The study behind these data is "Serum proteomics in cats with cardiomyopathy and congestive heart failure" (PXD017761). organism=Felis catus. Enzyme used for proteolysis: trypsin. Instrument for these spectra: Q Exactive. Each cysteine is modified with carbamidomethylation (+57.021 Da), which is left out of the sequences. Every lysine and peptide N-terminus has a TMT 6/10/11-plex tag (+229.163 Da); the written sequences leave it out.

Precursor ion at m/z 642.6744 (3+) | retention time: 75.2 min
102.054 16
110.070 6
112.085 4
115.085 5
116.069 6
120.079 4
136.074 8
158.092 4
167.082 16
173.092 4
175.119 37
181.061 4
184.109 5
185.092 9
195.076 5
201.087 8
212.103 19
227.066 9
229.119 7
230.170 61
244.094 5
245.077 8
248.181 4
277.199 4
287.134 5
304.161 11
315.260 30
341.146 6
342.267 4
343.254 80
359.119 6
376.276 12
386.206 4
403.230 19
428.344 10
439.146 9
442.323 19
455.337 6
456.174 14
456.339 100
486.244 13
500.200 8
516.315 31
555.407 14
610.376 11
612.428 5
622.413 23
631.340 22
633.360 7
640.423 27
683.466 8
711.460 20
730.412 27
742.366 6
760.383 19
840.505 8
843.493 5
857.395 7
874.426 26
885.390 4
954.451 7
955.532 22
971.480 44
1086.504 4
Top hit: IIPSAEDPNEDIVER (99%)
Chemical formula: C80[13C]4H137N20[15N]O30 | Calculated mass: 1924.9945 Da | Precursor error: +3.6 ppm | Backbone bonds with an ion: 13 of 14 | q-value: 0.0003 | Source protein: Joining chain of multimeric IgA and IgM (AK6, A0ABI7X8W1) | Position in protein: 114-128 | Neutral mass: 1925.001 Da | Order taken from the database: P3-S4
Peak annotations:
  175.119 y1
  304.161 y2
  403.230 y3
  516.315 y4
  631.340 y5
  760.383 y6
  874.426 y7
  971.480 y8
  486.244 y8^2
  1086.504 y9
  343.254 b1
  456.339 b2
  640.423 b4
  711.460 b5
  840.505 b6
  955.532 b7
  158.092 y1-NH3
  287.134 y2-NH3
  386.206 y3-NH3
  857.395 y7-NH3
  954.451 y8-NH3
  622.413 b4-H2O
  315.260 a1
  428.344 a2
  612.428 a4
  683.466 a5
  167.082 int. PS-H2O
  173.092 int. AE-CO
  184.109 int. PN-CO
  185.092 int. PS
  201.087 int. AE
  212.103 int. PN
  227.066 int. ED-H2O
  229.119 int. DI
  244.094 int. NE
  245.077 int. ED
  341.146 int. PNE
  359.119 int. NED
  456.174 int. EDPN
  500.200 int. PSAED
  102.054 immonium E
  112.085 immonium R-NH3
  230.170 tag ion